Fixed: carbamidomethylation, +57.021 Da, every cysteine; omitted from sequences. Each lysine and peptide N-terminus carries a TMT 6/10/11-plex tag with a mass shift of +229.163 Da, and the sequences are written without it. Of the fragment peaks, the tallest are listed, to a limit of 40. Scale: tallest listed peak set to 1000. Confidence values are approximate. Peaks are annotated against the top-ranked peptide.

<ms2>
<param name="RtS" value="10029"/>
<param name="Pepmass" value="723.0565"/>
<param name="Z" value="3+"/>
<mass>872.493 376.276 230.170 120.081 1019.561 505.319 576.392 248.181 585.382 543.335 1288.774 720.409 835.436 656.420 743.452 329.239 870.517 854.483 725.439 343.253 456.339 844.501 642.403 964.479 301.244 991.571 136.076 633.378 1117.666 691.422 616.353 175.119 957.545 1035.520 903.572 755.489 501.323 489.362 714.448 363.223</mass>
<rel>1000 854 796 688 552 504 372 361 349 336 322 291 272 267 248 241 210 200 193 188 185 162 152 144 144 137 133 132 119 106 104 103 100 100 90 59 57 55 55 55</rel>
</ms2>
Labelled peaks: y1 +K (376.276); y2 +E (505.319); y3 +Q (633.378); y4 +S (720.409); y5 +D (835.436); y6 +E (964.479); y7 +A (1035.520); b1 +L (343.253); b2 +L (456.339); b3 +E (585.382); b4 +A (656.420); b5 +S (743.452); b6 +E (872.493); b7 +F (1019.561); y3-NH3 (616.353); b5-H2O (725.439); b6-H2O (854.483); a6 (844.501); a7 (991.571); Imm-F (120.081); tag ion (230.170)
Best match: LLEASEFLAEDSQEK, probability 99%
Mods: only the fixed ones | Mass error: +0.7 ppm | Intensity explained: 71% | Bond coverage: 14 of 14 | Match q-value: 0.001 | Organism: Homo sapiens | Peptide ends: one end was not made by the enzyme

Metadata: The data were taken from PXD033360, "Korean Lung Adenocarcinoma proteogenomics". The material is from Homo sapiens. Experimental condition: material: lung tissue; clinical group: never-smoker lung adenocarcinoma without EGFR or ALK alteration; extract: tryptic peptides, high-pH reversed-phase fraction, global proteome; fraction: 7. Digested with trypsin. How were the spectra acquired? On Q Exactive, using HCD.